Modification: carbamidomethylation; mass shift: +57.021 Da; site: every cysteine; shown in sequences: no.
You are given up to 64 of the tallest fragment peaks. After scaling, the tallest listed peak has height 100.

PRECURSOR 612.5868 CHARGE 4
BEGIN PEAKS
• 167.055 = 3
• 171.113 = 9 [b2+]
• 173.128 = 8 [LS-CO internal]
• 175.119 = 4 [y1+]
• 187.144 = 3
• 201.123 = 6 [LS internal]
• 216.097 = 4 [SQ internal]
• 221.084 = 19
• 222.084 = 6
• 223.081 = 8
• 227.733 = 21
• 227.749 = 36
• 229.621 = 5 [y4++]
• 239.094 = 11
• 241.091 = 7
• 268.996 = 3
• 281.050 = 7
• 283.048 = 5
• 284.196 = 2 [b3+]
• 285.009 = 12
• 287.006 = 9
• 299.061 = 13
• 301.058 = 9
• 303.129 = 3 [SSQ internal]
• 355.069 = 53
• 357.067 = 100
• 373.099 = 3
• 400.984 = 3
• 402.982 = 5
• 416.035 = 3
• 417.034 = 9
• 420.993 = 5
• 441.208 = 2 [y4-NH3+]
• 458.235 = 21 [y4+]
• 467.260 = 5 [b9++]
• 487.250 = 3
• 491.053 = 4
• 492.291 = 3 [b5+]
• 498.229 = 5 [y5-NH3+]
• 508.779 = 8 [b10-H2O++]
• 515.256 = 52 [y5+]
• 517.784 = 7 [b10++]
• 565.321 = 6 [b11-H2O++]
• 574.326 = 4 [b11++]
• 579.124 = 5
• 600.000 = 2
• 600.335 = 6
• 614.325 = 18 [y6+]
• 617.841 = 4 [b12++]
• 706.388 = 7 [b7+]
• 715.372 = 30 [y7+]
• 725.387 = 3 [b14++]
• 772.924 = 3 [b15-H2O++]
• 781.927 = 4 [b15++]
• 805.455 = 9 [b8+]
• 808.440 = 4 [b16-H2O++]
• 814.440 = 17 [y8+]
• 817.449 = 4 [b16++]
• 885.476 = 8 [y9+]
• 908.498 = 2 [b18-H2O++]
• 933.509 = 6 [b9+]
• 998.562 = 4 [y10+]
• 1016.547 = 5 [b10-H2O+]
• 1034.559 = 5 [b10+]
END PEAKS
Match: AVLAHVDVQTLSSQLAVTVGPGER
Est. probability: 99%
Theoretical neutral mass: 2446.3180 Da
Error: +0.0 ppm
Intensity explained: 44%
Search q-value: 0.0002

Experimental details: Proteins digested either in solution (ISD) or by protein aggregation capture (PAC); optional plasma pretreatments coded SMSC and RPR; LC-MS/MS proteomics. The digestion used trypsin. The peptide ions were fragmented by HCD.